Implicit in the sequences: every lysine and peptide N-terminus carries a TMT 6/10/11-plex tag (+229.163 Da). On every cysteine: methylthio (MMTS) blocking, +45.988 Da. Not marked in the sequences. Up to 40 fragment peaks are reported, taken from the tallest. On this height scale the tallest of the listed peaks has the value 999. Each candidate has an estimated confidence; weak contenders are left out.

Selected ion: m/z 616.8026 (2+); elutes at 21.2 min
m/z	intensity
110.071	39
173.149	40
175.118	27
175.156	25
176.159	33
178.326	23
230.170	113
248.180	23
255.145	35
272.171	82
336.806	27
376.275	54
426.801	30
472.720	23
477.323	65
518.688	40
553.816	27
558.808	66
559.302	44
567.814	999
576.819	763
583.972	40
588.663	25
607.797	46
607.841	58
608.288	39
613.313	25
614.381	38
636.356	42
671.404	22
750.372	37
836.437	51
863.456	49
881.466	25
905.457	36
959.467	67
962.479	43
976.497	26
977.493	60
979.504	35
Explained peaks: 110.071 (Imm-H), 175.118 (y1), 230.170 (whole tag), 255.145 (y2-NH3), 272.171 (y2), 567.814 (prec-H3PO4(2+)), 607.797 (prec-H2O(2+)), 608.288 (prec-NH3(2+)), 613.313 (b4-H3PO4), 636.356 (y5), 750.372 (b5-H3PO4), 836.437 (y7), 863.456 (b6-H3PO4)
Candidates:
  S[Phospho]AENHLPR (95%)
Formula: C46[13C]4H83N15[15N]O18P
Monoisotopic mass: 1231.5913 Da
Mass error: -0.6 ppm
Bond coverage: 4 of 7
Protein match: Histidine-rich calcium-binding protein (Hrc, Q9WVE4)
Position in protein: 129-136
Species: Mus musculus
Peptide ends: one end was not made by the enzyme

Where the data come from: The sample is from Mus musculus. Sample conditions: strain: C57BL/6J; material: quadriceps muscle; extract: TiO2 phosphopeptide enrichment (acetyl-lysine flow-through); sex: female; mixed groups: young, aged, aged + Corylin, pooled reference. The protease used was trypsin. Instrument used: Orbitrap Fusion Lumos.